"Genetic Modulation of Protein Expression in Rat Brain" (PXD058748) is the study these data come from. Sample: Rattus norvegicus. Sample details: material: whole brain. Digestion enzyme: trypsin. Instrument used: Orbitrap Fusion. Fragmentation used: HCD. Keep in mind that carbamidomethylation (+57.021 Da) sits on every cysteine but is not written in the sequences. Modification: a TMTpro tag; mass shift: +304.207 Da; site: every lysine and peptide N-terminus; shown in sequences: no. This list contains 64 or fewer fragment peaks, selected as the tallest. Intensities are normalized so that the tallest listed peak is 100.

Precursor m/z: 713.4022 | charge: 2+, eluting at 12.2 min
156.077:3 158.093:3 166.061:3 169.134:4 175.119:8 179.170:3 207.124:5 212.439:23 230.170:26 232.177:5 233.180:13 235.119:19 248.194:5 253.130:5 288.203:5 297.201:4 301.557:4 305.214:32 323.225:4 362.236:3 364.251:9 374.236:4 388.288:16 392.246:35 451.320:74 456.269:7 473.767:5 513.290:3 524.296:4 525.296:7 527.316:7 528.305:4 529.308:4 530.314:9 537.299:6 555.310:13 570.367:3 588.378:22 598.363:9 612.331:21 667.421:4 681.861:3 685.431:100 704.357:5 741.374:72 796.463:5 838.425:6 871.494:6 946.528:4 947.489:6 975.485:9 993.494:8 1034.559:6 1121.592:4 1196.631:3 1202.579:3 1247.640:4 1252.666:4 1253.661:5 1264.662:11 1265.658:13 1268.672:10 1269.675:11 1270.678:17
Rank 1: SYGEPHK (confidence 99%)
Theoretical neutral mass: 1424.7909 Da | Error: -0.7 ppm | Intensity explained: 60% | Bonds covered: 6 of 6 | Protein match: SEC24 homolog B, COPII coat complex component (Sec24b, A0ABK0LR69) | Location: 663-669 | Protein's organism: Rattus norvegicus | Measured neutral mass: 1424.790 Da | Order not fixed by the main ion series: none
Peak identities: y3 685.431 | y1 451.320 | b4 741.374 | b1 392.246 | tag ion 305.214 | y2 588.378 | b3 612.331 | int(PH) 235.119 | b2 555.310 | b6 975.485 | a1 364.251 | a2 527.316 | b5 838.425 | b2-H2O 537.299 | y6 1034.559 | y5 871.494 | a6 947.489 | int(PH-CO) 207.124 | y4-H2O 796.463 | y3-H2O 667.421 | y2-H2O 570.367